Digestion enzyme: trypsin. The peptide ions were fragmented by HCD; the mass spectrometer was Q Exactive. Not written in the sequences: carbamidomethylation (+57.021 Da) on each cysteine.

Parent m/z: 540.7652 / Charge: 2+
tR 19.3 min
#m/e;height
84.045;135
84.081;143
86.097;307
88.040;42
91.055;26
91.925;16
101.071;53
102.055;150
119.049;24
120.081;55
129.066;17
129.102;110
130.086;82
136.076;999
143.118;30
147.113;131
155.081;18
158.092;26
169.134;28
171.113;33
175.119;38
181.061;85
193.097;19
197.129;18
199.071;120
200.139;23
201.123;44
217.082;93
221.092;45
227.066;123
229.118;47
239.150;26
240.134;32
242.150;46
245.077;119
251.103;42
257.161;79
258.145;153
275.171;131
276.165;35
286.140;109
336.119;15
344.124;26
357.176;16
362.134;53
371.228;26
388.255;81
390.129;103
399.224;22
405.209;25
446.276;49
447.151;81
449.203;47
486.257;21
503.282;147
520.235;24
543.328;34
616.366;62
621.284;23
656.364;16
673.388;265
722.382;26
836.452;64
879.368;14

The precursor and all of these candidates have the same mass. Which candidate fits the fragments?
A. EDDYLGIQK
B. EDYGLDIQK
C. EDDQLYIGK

The answer is B. b and y ions matched in the spectrum: 5 for A, 8 for B and 3 for C.

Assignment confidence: confident, 99%
Interpreted peaks:
147.113,y1
275.171,y2
388.255,y3
503.282,y4
616.366,y5
673.388,y6
836.452,y7
245.077,b2
129.102,y1-H2O
130.086,y1-NH3
257.161,y2-H2O
258.145,y2-NH3
371.228,y3-NH3
486.257,y4-NH3
656.364,y6-NH3
227.066,b2-H2O
390.129,b3-H2O
447.151,b4-H2O
102.055,a1
217.082,a2
143.118,internal-GL-CO
171.113,internal-GL
193.097,internal-YG-CO
201.123,internal-LD-CO
221.092,internal-YG
229.118,internal-LD
242.150,internal-IQ
286.140,internal-GLD
336.119,internal-DYG
357.176,internal-DIQ
399.224,internal-GLDI
449.203,internal-DYGL
84.045,imm E-H2O
84.081,imm K-NH3
86.097,imm L/I
88.040,imm D
101.071,imm Q
136.076,imm Y